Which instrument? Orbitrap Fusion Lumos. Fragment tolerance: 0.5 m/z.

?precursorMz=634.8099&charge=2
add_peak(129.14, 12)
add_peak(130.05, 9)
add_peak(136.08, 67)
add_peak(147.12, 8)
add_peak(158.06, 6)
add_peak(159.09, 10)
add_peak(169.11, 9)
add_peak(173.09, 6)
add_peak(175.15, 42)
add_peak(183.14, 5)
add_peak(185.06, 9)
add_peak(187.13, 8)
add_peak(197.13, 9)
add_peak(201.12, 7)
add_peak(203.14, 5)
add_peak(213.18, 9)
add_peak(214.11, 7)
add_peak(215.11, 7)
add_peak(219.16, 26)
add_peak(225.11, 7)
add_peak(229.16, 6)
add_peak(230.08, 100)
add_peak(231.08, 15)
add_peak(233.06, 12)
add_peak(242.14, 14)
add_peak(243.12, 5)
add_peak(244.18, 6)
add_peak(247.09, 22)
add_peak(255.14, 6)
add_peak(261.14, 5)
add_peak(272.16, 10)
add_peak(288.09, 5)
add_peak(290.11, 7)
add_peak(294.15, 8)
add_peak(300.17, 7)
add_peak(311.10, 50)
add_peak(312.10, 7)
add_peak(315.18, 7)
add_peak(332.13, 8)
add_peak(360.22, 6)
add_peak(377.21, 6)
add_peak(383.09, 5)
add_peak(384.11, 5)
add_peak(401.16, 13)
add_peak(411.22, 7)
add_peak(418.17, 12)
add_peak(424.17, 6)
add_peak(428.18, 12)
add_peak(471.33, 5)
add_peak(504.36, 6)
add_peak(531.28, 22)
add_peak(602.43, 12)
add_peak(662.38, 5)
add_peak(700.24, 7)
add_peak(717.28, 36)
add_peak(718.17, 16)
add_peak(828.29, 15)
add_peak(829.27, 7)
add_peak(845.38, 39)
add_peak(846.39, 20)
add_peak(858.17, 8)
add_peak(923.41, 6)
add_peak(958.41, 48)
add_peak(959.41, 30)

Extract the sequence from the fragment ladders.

The 2+ precursor ion, m/z 634.8099, has neutral mass 1267.605 Da.

For the y series, read from the C-terminus and start from water plus a proton (19.018):
y1 175.15: +156.13 = R
y2 290.11: +114.96 = D
y3 418.17: +128.06 = K/Q
y4 531.28: +113.11 = L/I
y5 717.28: +186.00 = W
y6 845.38: +128.10 = K/Q
y7 958.41: +113.03 = L/I
The last y ion falls 310.20 short of MH+, which corresponds to a gap that could be F + Y, or M(+15.99) + Y

The b series is read from the N-terminus and starts from a proton (1.007):
b2 311.10: +310.09 = a gap that could be F + Y, or M(+15.99) + Y
b3 424.17: +113.07 = L/I

These steps get as far as <gap 310.09>L(K/Q)WL(K/Q)DR, leaving the gaps open. Any L could be I.

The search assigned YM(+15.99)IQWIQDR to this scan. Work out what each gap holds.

- YM(+15.99): calculated 310.099, observed 310.09
Whole peptide: calculated 1267.602 Da, measured 1267.605.

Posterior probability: 99%
Ion assignments:
158.06  y(1)-NH3
159.09  W immonium
175.15  y(1)
272.16  y(2)-H2O
290.11  y(2)
311.10  b(2)
401.16  y(3)-NH3
418.17  y(3)
424.17  b(3)
531.28  y(4)
700.24  y(5)-NH3
717.28  y(5)
718.17  y(5) M+1
828.29  y(6)-NH3
829.27  y(6)-NH3 M+1
845.38  y(6)
846.39  y(6) M+1
958.41  y(7)
959.41  y(7) M+1